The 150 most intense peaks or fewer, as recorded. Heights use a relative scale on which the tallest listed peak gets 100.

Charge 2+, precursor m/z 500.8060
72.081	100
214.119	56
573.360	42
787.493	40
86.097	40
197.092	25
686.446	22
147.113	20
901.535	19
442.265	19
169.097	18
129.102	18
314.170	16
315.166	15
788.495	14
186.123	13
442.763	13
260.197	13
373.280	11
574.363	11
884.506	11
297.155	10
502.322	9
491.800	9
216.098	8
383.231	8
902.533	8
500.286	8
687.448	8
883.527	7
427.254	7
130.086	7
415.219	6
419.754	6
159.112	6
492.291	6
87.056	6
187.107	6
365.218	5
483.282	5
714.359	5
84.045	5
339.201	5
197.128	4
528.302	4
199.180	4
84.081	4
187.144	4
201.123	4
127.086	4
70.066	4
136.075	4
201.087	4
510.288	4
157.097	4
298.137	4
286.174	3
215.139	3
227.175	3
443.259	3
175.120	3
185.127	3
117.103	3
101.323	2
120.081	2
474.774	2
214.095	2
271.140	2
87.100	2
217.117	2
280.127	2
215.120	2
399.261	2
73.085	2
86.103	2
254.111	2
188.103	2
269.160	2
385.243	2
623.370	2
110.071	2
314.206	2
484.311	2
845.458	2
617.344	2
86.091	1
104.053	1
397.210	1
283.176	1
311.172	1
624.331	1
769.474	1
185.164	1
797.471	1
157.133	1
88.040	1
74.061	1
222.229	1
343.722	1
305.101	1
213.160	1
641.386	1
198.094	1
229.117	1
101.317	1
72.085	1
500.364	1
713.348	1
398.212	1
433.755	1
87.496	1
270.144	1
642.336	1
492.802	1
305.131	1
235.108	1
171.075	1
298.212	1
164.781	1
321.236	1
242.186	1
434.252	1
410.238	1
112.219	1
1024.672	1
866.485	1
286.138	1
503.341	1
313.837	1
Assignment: VNTLAELLK
Assignment confidence: 99%
PTMs: none
Elemental formula: C45H81N11O14
Error: +1.0 ppm
Matched intensity: 78%
Species: Psylliodes chrysocephalus
Neutral mass: 999.597 Da
Residues whose order the peaks leave open: A5-E6
Peak labels: 147.11 y1 | 260.20 y2 | 373.28 y3 | 573.36 y5 | 686.45 y6 | 343.72 y6 2+ | 787.49 y7 | 901.54 y8 | 214.12 b2 | 315.17 b3 | 129.10 y1-H2O | 130.09 y1-NH3 | 242.19 y2-H2O | 484.31 y4-H2O | 385.24 y7-H2O 2+ | 883.53 y8-H2O | 884.51 y8-NH3 | 442.27 y8-H2O 2+ | 197.09 b2-NH3 | 297.16 b3-H2O | 298.14 b3-NH3 | 410.24 b4-H2O | 186.12 a2 | 491.80 prec-H2O 2+ | 492.29 prec-NH3 2+ | 157.13 int(LA-CO) | 185.13 int(LA) | 187.14 int(TL-CO) | 188.10 int(NT-CO) | 197.13 int(TL-H2O) | 199.18 int(LL-CO) | 201.09 int(AE) | 215.14 int(TL) | 216.10 int(NT) | 227.18 int(LL) | 286.17 int(TLA) | 314.17 int(LAE) | 415.22 int(TLAE) | 427.25 int(LAEL) | 72.08 Imm-V | 74.06 Imm-T | 84.05 Imm-E-H2O | 84.08 Imm-K-NH3 | 86.10 Imm-L/I | 87.06 Imm-N | 73.09 Imm-V iso1 | 87.10 Imm-L/I iso1 | 198.09 b2-NH3 iso1 | 215.12 b2 iso1 | 442.76 y8-H2O 2+ iso1 | 574.36 y5 iso1 | 687.45 y6 iso1 | 788.50 y7 iso1 | 902.53 y8 iso1

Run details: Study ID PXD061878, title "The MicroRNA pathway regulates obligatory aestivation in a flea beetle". Taxon: Psylliodes chrysocephalus. The sample: material: whole body, adult females (pool of 4). Protease: trypsin. Acquisition: HCD on Q Exactive.